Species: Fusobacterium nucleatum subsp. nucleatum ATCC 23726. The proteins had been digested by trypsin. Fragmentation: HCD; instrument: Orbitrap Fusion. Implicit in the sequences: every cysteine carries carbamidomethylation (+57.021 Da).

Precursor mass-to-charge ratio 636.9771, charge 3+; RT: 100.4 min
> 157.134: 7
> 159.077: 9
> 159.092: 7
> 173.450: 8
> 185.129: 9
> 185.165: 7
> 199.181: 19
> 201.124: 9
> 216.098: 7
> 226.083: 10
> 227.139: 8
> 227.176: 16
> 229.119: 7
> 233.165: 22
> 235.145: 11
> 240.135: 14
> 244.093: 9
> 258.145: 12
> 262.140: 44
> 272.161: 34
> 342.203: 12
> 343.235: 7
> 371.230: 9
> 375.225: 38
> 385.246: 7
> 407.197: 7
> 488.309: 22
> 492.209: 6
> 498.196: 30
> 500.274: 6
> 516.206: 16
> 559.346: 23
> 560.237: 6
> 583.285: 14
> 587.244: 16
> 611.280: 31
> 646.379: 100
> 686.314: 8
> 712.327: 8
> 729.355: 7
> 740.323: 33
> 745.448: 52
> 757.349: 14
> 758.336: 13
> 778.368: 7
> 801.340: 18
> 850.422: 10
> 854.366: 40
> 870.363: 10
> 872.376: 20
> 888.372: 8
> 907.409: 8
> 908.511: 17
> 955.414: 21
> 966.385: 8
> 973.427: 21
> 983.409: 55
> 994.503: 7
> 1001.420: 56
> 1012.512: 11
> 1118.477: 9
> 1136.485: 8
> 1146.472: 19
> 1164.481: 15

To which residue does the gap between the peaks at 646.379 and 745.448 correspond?
The interval measures 99.069 and matches valine (V), residue mass 99.068.

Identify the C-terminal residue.
Residue: lysine (K).

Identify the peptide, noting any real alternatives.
{"EN[+0.9840]DRIENEYVSALLDK": "probable"}

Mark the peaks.
157.134 [internal AL-28], 159.077 [internal SA], 185.129 [internal AL], 199.181 [internal LL-28], 201.124 [internal LD-28], 216.098 [internal EN-28], 226.083 [internal EN-18], 227.176 [internal LL], 229.119 [internal LD], 240.135 [internal VSA-18], 244.093 [internal EN], 258.145 [internal VSA], 262.140 [y2], 272.161 [internal SAL], 342.203 [internal LLD], 371.230 [internal VSAL], 375.225 [y3], 385.246 [internal SALL], 488.309 [y4], 492.209 [b8-18^2], 498.196 [b4-18], 516.206 [b4], 559.346 [y5], 611.280 [b5-18], 646.379 [y6], 740.323 [b6-18], 745.448 [y7], 758.336 [b6], 854.366 [b7-18], 872.376 [b7], 908.511 [y8], 973.427 [a8], 983.409 [b8-18], 1001.420 [b8], 1136.485 [a9], 1146.472 [b9-18], 1164.481 [b9]